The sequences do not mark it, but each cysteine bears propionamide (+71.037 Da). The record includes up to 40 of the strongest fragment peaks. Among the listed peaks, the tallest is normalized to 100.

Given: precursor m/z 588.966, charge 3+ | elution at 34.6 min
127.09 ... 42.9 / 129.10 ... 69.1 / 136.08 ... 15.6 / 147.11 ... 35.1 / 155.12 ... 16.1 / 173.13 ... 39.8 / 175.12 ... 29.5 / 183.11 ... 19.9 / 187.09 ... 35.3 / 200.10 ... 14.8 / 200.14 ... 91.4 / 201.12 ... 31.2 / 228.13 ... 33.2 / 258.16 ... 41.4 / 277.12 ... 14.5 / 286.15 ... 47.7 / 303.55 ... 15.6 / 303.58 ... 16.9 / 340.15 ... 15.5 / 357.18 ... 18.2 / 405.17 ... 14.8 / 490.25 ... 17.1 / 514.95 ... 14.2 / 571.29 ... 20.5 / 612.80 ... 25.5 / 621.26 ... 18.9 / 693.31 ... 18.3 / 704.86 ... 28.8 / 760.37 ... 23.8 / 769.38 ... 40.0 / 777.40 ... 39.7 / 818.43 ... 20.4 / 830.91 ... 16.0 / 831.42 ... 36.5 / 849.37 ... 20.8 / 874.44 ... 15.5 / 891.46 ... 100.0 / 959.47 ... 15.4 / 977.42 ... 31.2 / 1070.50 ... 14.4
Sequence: NLEALHQQSGPSEQVK - very likely, 90%
PTMs: none | Formula: C74H121N23O27 | Calculated monoisotopic mass: 1763.8802 Da | Matched intensity: 38% | Protein match: CTTNBP2 N-terminal like (CTTNBP2NL, F1MUH9) | Residues: 276-291 | Organism: Bos taurus | Neutral mass: 1763.876 Da | Order not fixed by the main ion series: N1-L2, A4-L5, H6-Q7, S9-Q14
Fragment ions:
127.09 ... 42.9 ? / 129.10 ... 69.1 y_1-H2O / 136.08 ... 15.6 ? / 147.11 ... 35.1 y_1 / 155.12 ... 16.1 ? / 173.13 ... 39.8 ? / 175.12 ... 29.5 ? / 183.11 ... 19.9 ? / 187.09 ... 35.3 ? / 200.10 ... 14.8 ? / 200.14 ... 91.4 a_2 / 201.12 ... 31.2 ? / 228.13 ... 33.2 b_2 / 258.16 ... 41.4 ? / 277.12 ... 14.5 ? / 286.15 ... 47.7 ? / 303.55 ... 15.6 ? / 303.58 ... 16.9 ? / 340.15 ... 15.5 b_3-NH3 / 357.18 ... 18.2 b_3 / 405.17 ... 14.8 ? / 490.25 ... 17.1 ? / 514.95 ... 14.2 ? / 571.29 ... 20.5 ? / 612.80 ... 25.5 y_11++ / 621.26 ... 18.9 ? / 693.31 ... 18.3 ? / 704.86 ... 28.8 y_13++ / 760.37 ... 23.8 b_14++ / 769.38 ... 40.0 y_14++ / 777.40 ... 39.7 ? / 818.43 ... 20.4 ? / 830.91 ... 16.0 ? / 831.42 ... 36.5 y_8 / 849.37 ... 20.8 ? / 874.44 ... 15.5 ? / 891.46 ... 100.0 ? / 959.47 ... 15.4 y_9 / 977.42 ... 31.2 ? / 1070.50 ... 14.4 y_10-NH3

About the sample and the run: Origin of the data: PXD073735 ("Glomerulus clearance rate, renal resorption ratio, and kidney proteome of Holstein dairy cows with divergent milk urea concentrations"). In terms of species, the sample is from Bos taurus. Sample details: strain: German Holstein; material: kidney cortex and medulla; medium: total mixed ration, 15% crude protein. The proteins underwent trypsin digestion. Note that the instrument was Q Exactive HF.